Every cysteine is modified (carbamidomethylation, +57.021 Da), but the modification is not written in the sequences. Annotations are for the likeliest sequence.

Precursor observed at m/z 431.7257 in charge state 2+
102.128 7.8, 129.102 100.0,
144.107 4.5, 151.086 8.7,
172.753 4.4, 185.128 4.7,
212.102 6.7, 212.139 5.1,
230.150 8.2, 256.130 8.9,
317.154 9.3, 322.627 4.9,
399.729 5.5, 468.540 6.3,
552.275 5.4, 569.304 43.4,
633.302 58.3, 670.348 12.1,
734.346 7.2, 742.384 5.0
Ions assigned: y5 633.302, y5^2 317.154, y6 734.346, b2 230.150, b5 569.304, y1-H2O 129.102, y6-CH4SO 670.348, b2-H2O 212.139, b5-NH3 552.275, precursor-CH4SO^2 399.729, internal PN 212.102
Best candidate: KTPNQM(ox)K (0.95)
Mods: oxidation on M6 | Calculated mass: 861.4378 Da | Mass error: -1.1 ppm | Share of listed intensity explained: 83% | Backbone bonds with an ion: 3 of 6 | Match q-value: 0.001 | Precursor neutral mass: 861.437 Da

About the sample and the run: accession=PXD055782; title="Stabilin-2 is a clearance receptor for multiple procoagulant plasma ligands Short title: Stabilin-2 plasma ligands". Species sampled: Homo sapiens. Conditions of this sample: material: cultured cells incubated with human plasma; treatment: human plasma and biotin (TurboID proximity labeling); extract: streptavidin pull-down of biotinylated proteins. Proteolytic enzyme: trypsin. Instrument: Q Exactive; fragmentation: HCD.